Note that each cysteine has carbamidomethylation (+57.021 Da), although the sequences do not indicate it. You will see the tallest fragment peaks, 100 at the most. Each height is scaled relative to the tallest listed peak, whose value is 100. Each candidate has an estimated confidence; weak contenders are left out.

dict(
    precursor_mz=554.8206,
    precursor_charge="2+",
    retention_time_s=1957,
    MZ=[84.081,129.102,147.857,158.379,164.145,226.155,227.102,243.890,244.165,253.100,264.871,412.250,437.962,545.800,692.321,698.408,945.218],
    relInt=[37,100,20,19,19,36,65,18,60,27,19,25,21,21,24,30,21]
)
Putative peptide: PELAKSAPAPK (prob. 90%)
PTMs: none
Molecular formula: C50H85N13O15
Theoretical neutral mass: 1107.6288 Da
Error: -1.9 ppm
Share of listed intensity explained: 63%
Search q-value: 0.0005
Residues the ladder does not order: P1-E2, L3-A4, K5-A7, P8-A9, P10-K11
Annotation:
* 244.17 = y2+ +PK
* 412.25 = y4+ +PA
* 698.41 = y7+ +KSA
* 227.10 = b2+ +PE
* 129.10 = y1-H2O+
* 226.16 = y2-H2O+
* 84.08 = immonium K-NH3

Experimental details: The study covers Homo sapiens and Mus musculus. The enzyme used for digestion was trypsin. Which instrument? Q Exactive.